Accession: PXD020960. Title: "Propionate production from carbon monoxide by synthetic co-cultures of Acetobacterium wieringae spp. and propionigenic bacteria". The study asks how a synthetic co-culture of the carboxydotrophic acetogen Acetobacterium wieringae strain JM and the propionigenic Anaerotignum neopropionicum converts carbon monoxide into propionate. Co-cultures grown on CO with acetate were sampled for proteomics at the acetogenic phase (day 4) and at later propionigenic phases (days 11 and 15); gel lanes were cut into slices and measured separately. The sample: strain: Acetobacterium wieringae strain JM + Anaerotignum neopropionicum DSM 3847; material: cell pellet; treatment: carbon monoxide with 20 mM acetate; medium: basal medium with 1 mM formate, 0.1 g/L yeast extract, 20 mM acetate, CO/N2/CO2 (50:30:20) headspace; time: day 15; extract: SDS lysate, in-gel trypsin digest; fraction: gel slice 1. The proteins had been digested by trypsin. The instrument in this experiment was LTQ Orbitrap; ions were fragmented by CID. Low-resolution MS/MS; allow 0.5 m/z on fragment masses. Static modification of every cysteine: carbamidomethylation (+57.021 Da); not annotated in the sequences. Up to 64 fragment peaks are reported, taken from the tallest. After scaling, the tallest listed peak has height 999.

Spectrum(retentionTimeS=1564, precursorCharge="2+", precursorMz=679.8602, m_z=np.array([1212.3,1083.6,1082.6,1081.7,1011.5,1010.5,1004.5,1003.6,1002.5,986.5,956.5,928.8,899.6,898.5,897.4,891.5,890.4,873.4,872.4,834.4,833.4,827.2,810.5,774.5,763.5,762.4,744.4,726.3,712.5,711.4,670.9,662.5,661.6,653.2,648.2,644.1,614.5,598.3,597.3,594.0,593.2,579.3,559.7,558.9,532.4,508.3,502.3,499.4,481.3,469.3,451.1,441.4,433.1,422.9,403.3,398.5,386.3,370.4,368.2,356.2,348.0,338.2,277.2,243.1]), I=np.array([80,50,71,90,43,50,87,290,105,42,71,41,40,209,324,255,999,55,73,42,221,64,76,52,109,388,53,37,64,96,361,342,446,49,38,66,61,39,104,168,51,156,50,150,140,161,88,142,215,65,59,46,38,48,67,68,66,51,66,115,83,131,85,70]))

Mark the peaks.
243.1 [b2], 338.2 [b3-18], 356.2 [b3], 386.3 [y3-17], 403.3 [y3], 441.4 [a4], 469.3 [b4], 502.3 [y9^2], 508.3 [b5-18], 532.4 [y4], 558.9 [y10^2], 579.3 [b6-18], 597.3 [b6], 598.3 [b6 isotope], 661.6 [y5], 670.9 [precursor-18^2], 744.4 [y6-18], 762.4 [y6], 763.5 [y6 isotope], 833.4 [y7], 834.4 [y7 isotope], 872.4 [y8-18], 890.4 [y8], 891.5 [y8 isotope], 956.5 [b9], 986.5 [y9-17], 1003.6 [y9], 1004.5 [y9 isotope]

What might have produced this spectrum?
ELLLGATEEQQK
Conf.: 0.99

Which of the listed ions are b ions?
b2, b3, b4, b6 and b9.

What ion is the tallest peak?
mz=890.4; ion=y8; description=the last 8 residues (GATEEQQK), charge 1+

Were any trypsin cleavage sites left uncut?
Zero missed sites.